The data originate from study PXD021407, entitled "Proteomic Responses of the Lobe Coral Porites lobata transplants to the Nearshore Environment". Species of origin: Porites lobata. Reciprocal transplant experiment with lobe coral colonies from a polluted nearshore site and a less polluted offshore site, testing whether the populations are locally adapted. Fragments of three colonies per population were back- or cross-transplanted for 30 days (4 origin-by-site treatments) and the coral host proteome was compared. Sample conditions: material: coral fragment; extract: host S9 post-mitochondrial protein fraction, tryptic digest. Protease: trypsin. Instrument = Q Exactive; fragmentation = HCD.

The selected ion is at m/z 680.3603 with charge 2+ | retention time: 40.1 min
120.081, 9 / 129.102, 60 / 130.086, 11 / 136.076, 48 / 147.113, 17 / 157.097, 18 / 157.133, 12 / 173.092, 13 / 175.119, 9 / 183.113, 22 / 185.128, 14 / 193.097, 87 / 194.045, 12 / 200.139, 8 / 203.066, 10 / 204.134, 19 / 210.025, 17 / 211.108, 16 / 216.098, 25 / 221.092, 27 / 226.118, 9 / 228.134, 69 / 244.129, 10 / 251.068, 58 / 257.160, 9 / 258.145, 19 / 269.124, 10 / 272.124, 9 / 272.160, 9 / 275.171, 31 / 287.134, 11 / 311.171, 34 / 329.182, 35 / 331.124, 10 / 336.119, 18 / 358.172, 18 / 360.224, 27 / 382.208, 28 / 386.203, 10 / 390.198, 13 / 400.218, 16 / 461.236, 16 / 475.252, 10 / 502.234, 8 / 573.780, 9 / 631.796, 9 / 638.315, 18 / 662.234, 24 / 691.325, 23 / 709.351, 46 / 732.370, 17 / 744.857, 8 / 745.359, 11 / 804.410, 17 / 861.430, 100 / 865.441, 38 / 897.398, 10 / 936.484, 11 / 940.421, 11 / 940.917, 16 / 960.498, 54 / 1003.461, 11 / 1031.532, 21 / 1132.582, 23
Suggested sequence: LNTAVGLTEADQK
Posterior probability: 0.99
Modified residues: none | Elemental formula: C57H98N16O22 | Bonds covered: 10 of 12 | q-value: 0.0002 | Source protein: PurE domain-containing protein (PLOB_00032840, A0ABN8P379) | Measured neutral mass: 1358.706 Da
Peak labels: 129.102: y1-H2O; 130.086: y1-NH3; 147.113: y1; 200.139: a2; 211.108: b2-NH3; 228.134: b2; 257.160: y2-H2O; 258.145: y2-NH3; 269.124: internal NTA-H2O; 272.160: internal TAV; 275.171: y2; 287.134: internal NTA; 311.171: b3-H2O; 329.182: b3; 382.208: b4-H2O; 386.203: internal NTAV; 390.198: y3; 400.218: b4; 461.236: y4; 691.325: y6; 804.410: y7; 861.430: y8; 960.498: y9; 1031.532: y10; 1132.582: y11